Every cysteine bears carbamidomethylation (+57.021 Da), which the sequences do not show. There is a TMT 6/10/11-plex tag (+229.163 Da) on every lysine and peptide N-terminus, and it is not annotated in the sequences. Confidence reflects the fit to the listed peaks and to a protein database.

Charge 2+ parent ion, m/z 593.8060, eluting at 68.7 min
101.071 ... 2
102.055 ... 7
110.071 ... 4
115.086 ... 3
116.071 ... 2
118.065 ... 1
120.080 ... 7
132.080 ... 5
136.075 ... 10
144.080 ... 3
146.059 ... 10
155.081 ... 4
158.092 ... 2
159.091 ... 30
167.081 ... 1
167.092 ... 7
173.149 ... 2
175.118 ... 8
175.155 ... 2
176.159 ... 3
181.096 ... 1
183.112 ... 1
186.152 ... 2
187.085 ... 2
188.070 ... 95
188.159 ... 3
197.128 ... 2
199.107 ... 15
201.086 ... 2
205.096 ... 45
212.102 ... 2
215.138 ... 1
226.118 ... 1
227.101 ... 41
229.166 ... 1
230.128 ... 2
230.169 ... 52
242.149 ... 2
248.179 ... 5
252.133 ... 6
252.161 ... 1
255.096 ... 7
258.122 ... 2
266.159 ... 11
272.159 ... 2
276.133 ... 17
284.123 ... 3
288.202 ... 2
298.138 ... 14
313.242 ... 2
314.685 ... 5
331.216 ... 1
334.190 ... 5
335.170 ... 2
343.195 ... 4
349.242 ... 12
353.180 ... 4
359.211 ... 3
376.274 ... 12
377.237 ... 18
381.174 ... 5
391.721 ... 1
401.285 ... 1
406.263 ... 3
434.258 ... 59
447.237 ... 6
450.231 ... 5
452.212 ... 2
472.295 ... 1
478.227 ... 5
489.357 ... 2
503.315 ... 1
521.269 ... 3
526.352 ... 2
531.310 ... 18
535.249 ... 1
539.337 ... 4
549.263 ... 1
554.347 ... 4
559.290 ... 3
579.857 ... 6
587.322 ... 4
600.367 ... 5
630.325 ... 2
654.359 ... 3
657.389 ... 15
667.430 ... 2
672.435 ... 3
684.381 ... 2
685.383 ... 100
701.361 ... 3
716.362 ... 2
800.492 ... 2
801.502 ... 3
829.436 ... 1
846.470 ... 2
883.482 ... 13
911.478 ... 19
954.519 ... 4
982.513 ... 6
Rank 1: FGPPGPEAW 0.99
Mods: only the fixed ones | Formula: C55[13C]4H80N11[15N]O14 | Mass error: -4.0 ppm | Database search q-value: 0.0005 | Protein match: DNA polymerase delta catalytic subunit (Pold1, P52431) | Position in protein: 1097-1105 | Neutral mass: 1185.597 Da
Fragment assignments:
imm E 102.055
imm F 120.080
imm W 159.091
y1-H2O 187.085
y1 205.096
cleaved tag 230.169
internal-GPP 252.133
y2-H2O 258.122
y2 276.133
internal-GPE 284.123
internal-PEA 298.138
a1 349.242
b1 377.237
internal-PGPE 381.174
a2 406.263
b2 434.258
internal-PGPEA 452.212
internal-PPGPE 478.227
a3 503.315
b3 531.310
internal-PPGPEA 549.263
a5 657.389
b5 685.383
a7 883.482
b7 911.478
a8 954.519
b8 982.513

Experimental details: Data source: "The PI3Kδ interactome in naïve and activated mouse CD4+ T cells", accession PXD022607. Sample: Mus musculus. Protease for the digest: trypsin. Mass spectrometer Q Exactive Plus, fragmentation HCD.